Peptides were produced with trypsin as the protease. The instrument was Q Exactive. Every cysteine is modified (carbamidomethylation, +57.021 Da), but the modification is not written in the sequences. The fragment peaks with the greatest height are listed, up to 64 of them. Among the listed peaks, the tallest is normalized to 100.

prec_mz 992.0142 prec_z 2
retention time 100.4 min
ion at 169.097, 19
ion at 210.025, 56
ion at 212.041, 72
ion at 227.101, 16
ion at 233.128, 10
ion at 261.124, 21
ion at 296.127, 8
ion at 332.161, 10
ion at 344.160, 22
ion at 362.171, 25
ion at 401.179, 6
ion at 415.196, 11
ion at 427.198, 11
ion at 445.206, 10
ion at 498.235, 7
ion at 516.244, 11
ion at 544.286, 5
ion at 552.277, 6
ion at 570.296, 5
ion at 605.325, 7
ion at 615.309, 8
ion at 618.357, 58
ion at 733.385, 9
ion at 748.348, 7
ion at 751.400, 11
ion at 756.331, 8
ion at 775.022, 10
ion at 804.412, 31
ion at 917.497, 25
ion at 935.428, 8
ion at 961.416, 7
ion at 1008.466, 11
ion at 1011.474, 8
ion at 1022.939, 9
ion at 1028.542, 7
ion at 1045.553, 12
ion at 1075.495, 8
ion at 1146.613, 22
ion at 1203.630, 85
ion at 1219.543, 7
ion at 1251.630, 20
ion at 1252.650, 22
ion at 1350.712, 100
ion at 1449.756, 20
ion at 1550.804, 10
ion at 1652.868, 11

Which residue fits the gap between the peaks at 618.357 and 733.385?
Delta = 115.028; match: aspartate (D) (residue mass 115.027).

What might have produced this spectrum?
APYTTVFGTQLADATATVR (prob. 99%)

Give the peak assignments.
169.097	b2
233.128	int(PY-CO)
261.124	int(PY)
332.161	b3
344.160	int(PYT-H2O)
362.171	int(PYT)
415.196	b4-H2O
516.244	b5-H2O
615.309	b6-H2O
618.357	y6
733.385	y7
804.412	y8
917.497	y9
1028.542	y10-NH3
1045.553	y10
1146.613	y11
1203.630	y12
1350.712	y13
1449.756	y14
1550.804	y15

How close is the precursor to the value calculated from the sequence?
The calculated m/z equals 992.0127; accordingly, the error equals +1.5 ppm.